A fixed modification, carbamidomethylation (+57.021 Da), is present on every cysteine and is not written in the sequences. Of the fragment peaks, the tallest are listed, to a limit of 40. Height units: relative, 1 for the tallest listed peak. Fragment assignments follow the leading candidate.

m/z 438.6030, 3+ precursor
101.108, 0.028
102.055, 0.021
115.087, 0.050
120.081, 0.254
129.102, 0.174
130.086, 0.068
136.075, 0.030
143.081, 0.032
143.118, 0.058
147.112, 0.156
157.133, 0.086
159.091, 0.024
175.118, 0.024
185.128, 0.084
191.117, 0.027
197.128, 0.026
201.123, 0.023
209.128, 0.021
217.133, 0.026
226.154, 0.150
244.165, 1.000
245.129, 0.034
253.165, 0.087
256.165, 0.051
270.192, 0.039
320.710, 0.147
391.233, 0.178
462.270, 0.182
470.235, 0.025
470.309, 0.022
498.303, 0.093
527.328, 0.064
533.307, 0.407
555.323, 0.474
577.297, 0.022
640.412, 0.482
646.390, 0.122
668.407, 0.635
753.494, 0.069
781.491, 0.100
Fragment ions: {"y1 +K": 147.112, "y2 +P": 244.165, "y3 +F": 391.233, "y4 +A": 462.270, "y5 +A": 533.307, "y6 +L": 646.390, "b2 +LR": 270.192, "b4 +VE": 498.303, "b5 +G": 555.323, "b6 +L": 668.407, "b7 +L": 781.491, "y1-H2O": 129.102, "y1-NH3": 130.086, "y2-H2O": 226.154, "b2-NH3": 253.165, "a4": 470.309, "a5": 527.328, "a6": 640.412, "a7": 753.494, "internal AA-CO": 115.087, "internal AA": 143.081, "internal LA-CO": 157.133, "internal LA": 185.128, "internal FP-CO": 217.133, "internal FP": 245.129, "internal LAA": 256.165, "imm K": 101.108, "imm E": 102.055, "imm F": 120.081}
Sequences that fit:
  LRVEGLLAAFPK (prob. 99%)
Mods: none | Calculated mass: 1312.7867 Da | Error: +0.4 ppm | Bonds covered: 9 of 11 | Source protein: Coatomer subunit delta (PTTT1_LOCUS35330, A0A8J9X741) | Species: Phaeodactylum tricornutum | Order taken from the database: L1-R2, V3-E4

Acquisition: The material is from Phaeodactylum tricornutum. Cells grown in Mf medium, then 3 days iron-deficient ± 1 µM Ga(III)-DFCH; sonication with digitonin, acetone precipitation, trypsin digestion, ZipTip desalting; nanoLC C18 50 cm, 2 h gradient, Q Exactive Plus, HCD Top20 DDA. Sample details: material: cells. Digested with trypsin. Acquired on Q Exactive Plus.